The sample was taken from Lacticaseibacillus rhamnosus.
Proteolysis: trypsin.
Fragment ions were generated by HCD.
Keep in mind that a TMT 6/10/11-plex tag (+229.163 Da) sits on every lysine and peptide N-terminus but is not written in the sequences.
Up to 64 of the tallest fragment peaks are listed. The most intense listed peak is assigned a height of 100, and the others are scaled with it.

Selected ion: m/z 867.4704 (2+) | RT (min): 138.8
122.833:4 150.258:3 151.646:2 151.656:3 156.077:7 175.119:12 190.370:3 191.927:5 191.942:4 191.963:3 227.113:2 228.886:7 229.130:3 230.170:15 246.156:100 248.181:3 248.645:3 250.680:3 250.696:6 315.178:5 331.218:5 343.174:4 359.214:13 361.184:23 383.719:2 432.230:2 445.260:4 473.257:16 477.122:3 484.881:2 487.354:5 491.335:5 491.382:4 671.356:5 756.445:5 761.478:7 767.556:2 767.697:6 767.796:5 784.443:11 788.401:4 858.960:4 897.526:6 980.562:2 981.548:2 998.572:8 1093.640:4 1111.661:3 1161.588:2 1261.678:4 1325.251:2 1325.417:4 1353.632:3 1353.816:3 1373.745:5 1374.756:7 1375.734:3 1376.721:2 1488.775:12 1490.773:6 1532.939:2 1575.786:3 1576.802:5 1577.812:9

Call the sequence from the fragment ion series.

At charge 2+, a precursor m/z of 867.4704 gives a neutral mass of 1732.926 Da.

From a start of water plus a proton (19.018), the y ions read from the C-terminal end:
y1 175.119: +156.101 = R
y2 246.156: +71.037 = A
y3 361.184: +115.028 = perhaps D
y 1261.678: +900.494 = a stretch that the mass alone does not identify
y 1375.734: +114.056 = N
Spacing between the final y ion and MH+: 358.20 = E with the terminal +229.16

b series, reading in from the N-terminus, initial value a proton (1.007):
b1 359.214: +358.207 = E with the terminal +229.16
b2 473.257: +114.043 = N
b4 671.356: +198.099 = perhaps P + T (order unknown)
b5 784.443: +113.087 = L/I
b6 897.526: +113.083 = L/I
b7 998.572: +101.046 = T
b8 1111.661: +113.089 = L/I
b10 1373.745: +262.084 = perhaps D + F, or M + M (order unknown)
b11 1488.775: +115.030 = perhaps D
From the end of the b ladder to the whole peptide (MH+, less water): 227.15 = perhaps A + R (order unknown)

Sequence with mass gaps: EN[198.099 Da]LLTL[262.084 Da][115.030 Da]AR. L is written for L/I.

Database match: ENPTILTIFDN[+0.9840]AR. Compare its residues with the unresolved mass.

PT accounts for the 198.099 gap (calc. 198.100).
FD accounts for the 262.084 gap (calc. 262.095).
N[+0.9840] accounts for the 115.030 gap (calc. 115.027).
The peptide's calculated mass is 1732.920 Da.

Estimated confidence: 99%
Matched peaks:
y1	175.119
y2	246.156
y3	361.184
y11	1261.678
y12	1375.734
b1	359.214
b2	473.257
b4	671.356
b5	784.443
b6	897.526
b7	998.572
b8	1111.661
b10	1373.745
b11	1488.775
y2-NH3	229.130
y3-H2O	343.174
b7-H2O	980.562
b7-NH3	981.548
b8-H2O	1093.640
a1	331.218
a2	445.260
a5	756.445
parent-NH3(2+)	858.960
whole tag	230.170
b10 iso1	1374.756